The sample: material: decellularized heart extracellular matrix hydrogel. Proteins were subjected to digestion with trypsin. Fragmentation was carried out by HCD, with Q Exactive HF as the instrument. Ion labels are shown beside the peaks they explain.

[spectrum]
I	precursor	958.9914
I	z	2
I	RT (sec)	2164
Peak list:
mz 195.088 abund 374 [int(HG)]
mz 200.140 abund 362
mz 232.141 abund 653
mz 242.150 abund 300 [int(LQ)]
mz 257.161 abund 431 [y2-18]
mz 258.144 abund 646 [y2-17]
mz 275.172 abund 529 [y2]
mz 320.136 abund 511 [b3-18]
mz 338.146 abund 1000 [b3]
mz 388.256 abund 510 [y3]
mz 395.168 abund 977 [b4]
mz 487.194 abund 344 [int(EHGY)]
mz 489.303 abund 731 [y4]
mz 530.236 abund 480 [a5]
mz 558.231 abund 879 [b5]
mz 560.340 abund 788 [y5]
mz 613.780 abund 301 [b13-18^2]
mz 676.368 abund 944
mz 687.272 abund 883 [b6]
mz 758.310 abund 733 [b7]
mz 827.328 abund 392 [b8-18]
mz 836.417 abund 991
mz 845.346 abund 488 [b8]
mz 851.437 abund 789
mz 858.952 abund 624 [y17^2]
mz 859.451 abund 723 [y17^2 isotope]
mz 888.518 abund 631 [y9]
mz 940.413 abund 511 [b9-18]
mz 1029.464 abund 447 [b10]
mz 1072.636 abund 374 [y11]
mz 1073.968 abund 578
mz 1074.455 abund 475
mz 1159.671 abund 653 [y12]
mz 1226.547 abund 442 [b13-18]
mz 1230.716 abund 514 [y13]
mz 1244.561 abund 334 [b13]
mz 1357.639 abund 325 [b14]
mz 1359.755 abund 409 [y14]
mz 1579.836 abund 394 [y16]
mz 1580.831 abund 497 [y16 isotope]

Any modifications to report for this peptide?
No modifications to list.

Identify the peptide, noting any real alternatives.
AEHGYEASIAGSAIATLQK
Certainty: 99%
Next best: none in contention

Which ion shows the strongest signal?
At m/z 338.146 the ion is b3, which denotes the first 3 residues (AEH), charge 1+.

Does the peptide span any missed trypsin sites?
No missed cleavages.

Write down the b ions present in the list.
b3, b4, b5, b6, b7, b8, b10, b13 and b14.